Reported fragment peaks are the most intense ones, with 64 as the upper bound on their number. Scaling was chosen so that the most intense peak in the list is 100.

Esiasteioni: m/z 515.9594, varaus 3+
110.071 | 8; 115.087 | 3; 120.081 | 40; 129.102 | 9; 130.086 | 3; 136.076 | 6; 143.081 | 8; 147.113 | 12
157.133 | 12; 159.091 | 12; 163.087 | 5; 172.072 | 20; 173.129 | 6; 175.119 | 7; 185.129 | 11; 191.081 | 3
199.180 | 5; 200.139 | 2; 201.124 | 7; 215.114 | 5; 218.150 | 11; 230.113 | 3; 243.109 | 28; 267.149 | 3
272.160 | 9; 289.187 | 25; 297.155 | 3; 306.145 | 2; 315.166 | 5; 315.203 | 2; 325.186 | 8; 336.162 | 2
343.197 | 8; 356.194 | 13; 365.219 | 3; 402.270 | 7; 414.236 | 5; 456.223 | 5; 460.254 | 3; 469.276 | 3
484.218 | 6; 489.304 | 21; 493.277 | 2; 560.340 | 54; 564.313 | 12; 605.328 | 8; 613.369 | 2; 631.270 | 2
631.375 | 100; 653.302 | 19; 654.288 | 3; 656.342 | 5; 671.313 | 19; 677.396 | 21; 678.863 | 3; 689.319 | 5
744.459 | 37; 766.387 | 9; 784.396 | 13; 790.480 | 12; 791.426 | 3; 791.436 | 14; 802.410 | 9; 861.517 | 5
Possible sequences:
1. QSVWTSLIAASIAAK, probability 99%
Modified residues: none
Mass error: +0.1 ppm
Backbone bonds with an ion: 10 of 14
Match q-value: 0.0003
Organism: Nematostella vectensis
Neutral mass: 1544.856 Da
Stretches of unproven order: Q1-V3, W4-S6
Fragment annotation:
110.071 | 8 = ?; 115.087 | 3 = int. AA-CO; 120.081 | 40 = ?; 129.102 | 9 = y(1)-H2O+; 130.086 | 3 = y(1)-NH3+; 136.076 | 6 = ?; 143.081 | 8 = int. AA; 147.113 | 12 = y(1)+
157.133 | 12 = int. IA-CO; 159.091 | 12 = imm W; 163.087 | 5 = ?; 172.072 | 20 = ?; 173.129 | 6 = ?; 175.119 | 7 = ?; 185.129 | 11 = int. IA; 191.081 | 3 = ?
199.180 | 5 = ?; 200.139 | 2 = y(2)-H2O+; 201.124 | 7 = y(2)-NH3+; 215.114 | 5 = ?; 218.150 | 11 = y(2)+; 230.113 | 3 = int. AAS; 243.109 | 28 = ?; 267.149 | 3 = ?
272.160 | 9 = y(3)-NH3+; 289.187 | 25 = y(3)+; 297.155 | 3 = b(3)-H2O+; 306.145 | 2 = ?; 315.166 | 5 = b(3)+; 315.203 | 2 = ?; 325.186 | 8 = ?; 336.162 | 2 = ?
343.197 | 8 = int. IAAS; 356.194 | 13 = ?; 365.219 | 3 = ?; 402.270 | 7 = y(4)+; 414.236 | 5 = ?; 456.223 | 5 = ?; 460.254 | 3 = ?; 469.276 | 3 = ?
484.218 | 6 = b(4)-NH3+; 489.304 | 21 = y(5)+; 493.277 | 2 = ?; 560.340 | 54 = y(6)+; 564.313 | 12 = ?; 605.328 | 8 = ?; 613.369 | 2 = y(7)-H2O+; 631.270 | 2 = ?
631.375 | 100 = y(7)+; 653.302 | 19 = ?; 654.288 | 3 = ?; 656.342 | 5 = ?; 671.313 | 19 = b(6)-H2O+; 677.396 | 21 = ?; 678.863 | 3 = ?; 689.319 | 5 = b(6)+
744.459 | 37 = y(8)+; 766.387 | 9 = ?; 784.396 | 13 = b(7)-H2O+; 790.480 | 12 = ?; 791.426 | 3 = ?; 791.436 | 14 = ?; 802.410 | 9 = b(7)+; 861.517 | 5 = ?

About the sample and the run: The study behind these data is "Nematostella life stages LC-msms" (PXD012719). Sample: Nematostella vectensis. Peptides were produced with trypsin as the protease. Measured on Q Exactive. Multiply charged fragments may be listed at their singly charged m/z, since the data were charge-deconvoluted.